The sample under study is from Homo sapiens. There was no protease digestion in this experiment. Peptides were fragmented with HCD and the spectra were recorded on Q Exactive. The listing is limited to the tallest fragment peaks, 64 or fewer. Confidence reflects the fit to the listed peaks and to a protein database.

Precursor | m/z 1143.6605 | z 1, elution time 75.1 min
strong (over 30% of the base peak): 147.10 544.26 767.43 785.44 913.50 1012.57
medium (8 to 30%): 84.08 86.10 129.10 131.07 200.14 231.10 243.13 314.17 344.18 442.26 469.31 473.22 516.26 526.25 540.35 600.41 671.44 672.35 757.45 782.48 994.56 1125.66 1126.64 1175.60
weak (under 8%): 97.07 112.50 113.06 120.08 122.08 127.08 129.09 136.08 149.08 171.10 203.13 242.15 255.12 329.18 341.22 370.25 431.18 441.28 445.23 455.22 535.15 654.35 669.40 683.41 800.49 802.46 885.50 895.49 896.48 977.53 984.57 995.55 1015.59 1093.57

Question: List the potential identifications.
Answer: TELEAKLQVL, confident

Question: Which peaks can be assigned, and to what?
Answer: 785.44 (b7), 1012.57 (b9), 913.50 (b8), 544.26 (b5), 767.43 (b7-H2O), 473.22 (b4), 600.41 (y5), 672.35 (b6), 671.44 (y6), 469.31 (internal-KLQV), 782.48 (y7-H2O), 1126.64 (prec-NH3), 526.25 (b5-H2O), 86.10 (immonium L/I), 1125.66 (prec-H2O), 314.17 (internal-LEA), 231.10 (b2), 344.18 (b3), 84.08 (immonium K-NH3), 200.14 (internal-AK), 243.13 (internal-EL), 994.56 (b9-H2O), 442.26 (internal-LEAK), 757.45 (a7), 984.57 (a9), 329.18 (internal-EAK), 995.55 (b9-NH3), 896.48 (b8-NH3), 341.22 (y3-H2O), 800.49 (y7), 895.49 (b8-H2O), 242.15 (internal-LQ), 654.35 (b6-H2O), 441.28 (internal-AKLQ), 370.25 (internal-KLQ), 445.23 (a4)

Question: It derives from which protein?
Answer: Cytohesin-interacting protein (CYTIP, O60759), residues 172 to 181.